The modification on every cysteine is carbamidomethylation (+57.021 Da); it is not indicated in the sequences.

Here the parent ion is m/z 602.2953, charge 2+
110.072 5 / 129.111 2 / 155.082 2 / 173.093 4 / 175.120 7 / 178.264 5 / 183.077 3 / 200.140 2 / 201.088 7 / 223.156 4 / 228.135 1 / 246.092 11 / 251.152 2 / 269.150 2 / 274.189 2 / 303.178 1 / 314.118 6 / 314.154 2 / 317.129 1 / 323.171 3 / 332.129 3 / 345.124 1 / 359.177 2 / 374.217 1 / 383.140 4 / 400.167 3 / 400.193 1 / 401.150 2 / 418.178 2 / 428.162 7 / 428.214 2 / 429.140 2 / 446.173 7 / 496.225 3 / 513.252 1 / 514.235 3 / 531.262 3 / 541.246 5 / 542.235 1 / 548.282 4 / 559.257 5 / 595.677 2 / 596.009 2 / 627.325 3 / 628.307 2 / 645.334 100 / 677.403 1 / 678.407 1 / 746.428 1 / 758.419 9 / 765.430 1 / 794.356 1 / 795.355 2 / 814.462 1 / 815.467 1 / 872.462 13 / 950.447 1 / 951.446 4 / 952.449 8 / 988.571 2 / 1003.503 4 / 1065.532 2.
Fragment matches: 645.334 [y6], 872.462 [y8], 246.092 [internal MN], 758.419 [y7], 428.162 [b4-H2O], 446.173 [b4], 175.120 [y1], 201.088 [b2], 314.118 [b3-H2O], 541.246 [b5-H2O], 559.257 [b5], 1003.503 [y9], 548.282 [y5], 173.093 [a2], 531.262 [a5], 183.077 [b2-H2O], 323.171 [y6++], 332.129 [b3], 627.325 [y6-H2O], 200.140 [internal NI-CO], 628.307 [y6-NH3], 359.177 [internal MNI], 418.178 [a4], 542.235 [b5-NH3], 317.129 [internal AMN], 374.217 [y3], 303.178 [y2], 228.135 [internal NI]
Top candidate: EAMNIPSSAQR, confident
Formula: C48H82N16O18S
Theoretical neutral mass: 1202.5714 Da
Precursor mass error: +3.9 ppm
Bond coverage: 8 of 10
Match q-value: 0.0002
Protein's organism: Rhizobium etli
Precursor neutral mass: 1202.576 Da
Order not fixed by the main ion series: E1-A2

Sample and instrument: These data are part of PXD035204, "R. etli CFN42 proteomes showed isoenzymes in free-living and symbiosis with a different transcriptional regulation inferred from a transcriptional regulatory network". Material from Rhizobium etli CFN 42 was analysed. Protein cleavage by trypsin. Instrument and fragmentation method: LTQ, HCD.